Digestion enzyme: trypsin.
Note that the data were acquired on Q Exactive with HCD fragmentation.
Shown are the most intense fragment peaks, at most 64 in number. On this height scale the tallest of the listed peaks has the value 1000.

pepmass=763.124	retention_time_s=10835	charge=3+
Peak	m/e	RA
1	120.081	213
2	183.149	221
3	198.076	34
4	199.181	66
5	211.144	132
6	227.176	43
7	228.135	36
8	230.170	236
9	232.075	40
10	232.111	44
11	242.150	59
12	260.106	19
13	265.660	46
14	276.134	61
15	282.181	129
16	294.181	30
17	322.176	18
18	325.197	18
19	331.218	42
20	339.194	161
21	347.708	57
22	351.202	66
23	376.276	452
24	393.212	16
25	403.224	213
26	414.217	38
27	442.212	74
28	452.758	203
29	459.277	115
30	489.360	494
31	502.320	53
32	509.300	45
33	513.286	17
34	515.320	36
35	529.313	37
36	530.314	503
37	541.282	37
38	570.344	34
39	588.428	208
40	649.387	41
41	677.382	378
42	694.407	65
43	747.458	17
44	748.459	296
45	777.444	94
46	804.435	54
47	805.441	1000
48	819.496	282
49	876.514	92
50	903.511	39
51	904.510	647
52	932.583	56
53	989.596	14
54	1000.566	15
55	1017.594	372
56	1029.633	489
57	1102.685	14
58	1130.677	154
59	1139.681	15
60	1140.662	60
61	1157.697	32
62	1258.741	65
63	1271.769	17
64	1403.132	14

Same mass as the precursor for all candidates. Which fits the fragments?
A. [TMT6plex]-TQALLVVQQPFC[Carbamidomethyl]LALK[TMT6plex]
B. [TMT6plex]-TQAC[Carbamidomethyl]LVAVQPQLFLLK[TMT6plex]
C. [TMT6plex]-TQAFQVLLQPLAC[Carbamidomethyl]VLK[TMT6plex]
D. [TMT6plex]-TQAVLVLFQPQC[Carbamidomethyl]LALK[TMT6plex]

C ([TMT6plex]-TQAFQVLLQPLAC[Carbamidomethyl]VLK[TMT6plex]). b and y ions matched to peaks: 5 for A, 5 for B, 18 for C and 5 for D.

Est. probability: 99%
Annotation:
376.28: y1 +K[TMT6plex]
489.36: y2 +L
588.43: y3 +V
748.46: y4 +C[Carbamidomethyl]
819.50: y5 +A
932.58: y6 +L
1029.63: y7 +P
515.32: y7²⁺
1157.70: y8 +Q
331.22: b1 +[TMT6plex]-T
459.28: b2 +Q
530.31: b3 +A
677.38: b4 +F
805.44: b5 +Q
904.51: b6 +V
1017.59: b7 +L
1130.68: b8 +L
1258.74: b9 +Q
1140.66: y8-NH3
513.29: b3-NH3
1000.57: b7-NH3
502.32: a3
649.39: a4
777.44: a5
876.51: a6
989.60: a7
1102.69: a8
183.15: int. PL-CO
199.18: int. LL-CO
211.14: int. PL
227.18: int. LL
228.14: int. QV
232.08: int. AC[Carbamidomethyl]
232.11: int. C[Carbamidomethyl]V-CO
242.15: int. LQ
260.11: int. C[Carbamidomethyl]V
276.13: int. FQ
282.18: int. PLA
442.21: int. PLAC[Carbamidomethyl]
541.28: int. PLAC[Carbamidomethyl]V
120.08: F immonium
230.17: cleaved tag